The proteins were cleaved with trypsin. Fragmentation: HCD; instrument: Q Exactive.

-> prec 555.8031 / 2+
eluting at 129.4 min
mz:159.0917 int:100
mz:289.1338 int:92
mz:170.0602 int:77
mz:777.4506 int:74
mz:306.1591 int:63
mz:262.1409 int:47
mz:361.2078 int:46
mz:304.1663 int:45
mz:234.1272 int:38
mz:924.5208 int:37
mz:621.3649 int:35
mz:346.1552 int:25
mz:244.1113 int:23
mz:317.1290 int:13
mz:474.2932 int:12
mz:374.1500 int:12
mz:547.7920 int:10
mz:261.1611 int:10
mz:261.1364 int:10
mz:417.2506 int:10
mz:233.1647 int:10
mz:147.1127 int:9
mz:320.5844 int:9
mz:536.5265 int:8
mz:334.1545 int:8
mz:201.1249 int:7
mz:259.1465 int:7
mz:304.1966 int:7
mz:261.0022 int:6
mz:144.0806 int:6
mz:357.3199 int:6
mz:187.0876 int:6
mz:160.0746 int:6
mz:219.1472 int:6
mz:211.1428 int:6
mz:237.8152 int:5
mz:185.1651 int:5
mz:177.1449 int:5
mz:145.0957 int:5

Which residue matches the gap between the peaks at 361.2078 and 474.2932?
Observed 113.0854, residue mass 113.0841, matched to leucine or isoleucine (L/I).

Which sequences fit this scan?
{"WFGVFLVDK": 0.99}

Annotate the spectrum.
147.1127 (y1+) | 262.1409 (y2+) | 361.2078 (y3+) | 474.2932 (y4+) | 621.3649 (y5+) | 777.4506 (y7+) | 924.5208 (y8+) | 334.1545 (b2+) | 306.1591 (a2+) | 233.1647 (FL-CO internal) | 261.1611 (FL internal) | 304.1663 (FGV internal) | 417.2506 (GVFL internal) | 159.0917 (imm(W))

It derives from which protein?
C/D box methylation guide ribonucleoprotein complex aNOP56 subunit (MMINT_16510, R9TBW8, Methanomassiliicoccus intestinalis), residues 9 to 17; the same sequence is also encoded elsewhere (other genes: 1).

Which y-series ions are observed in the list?
y1, y2, y3, y4, y5, y7 and y8.

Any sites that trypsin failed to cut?
None were missed.

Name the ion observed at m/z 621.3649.
The peak at m/z 621.3649 belongs to y5+, i.e. the last 5 residues (FLVDK), charge 1+.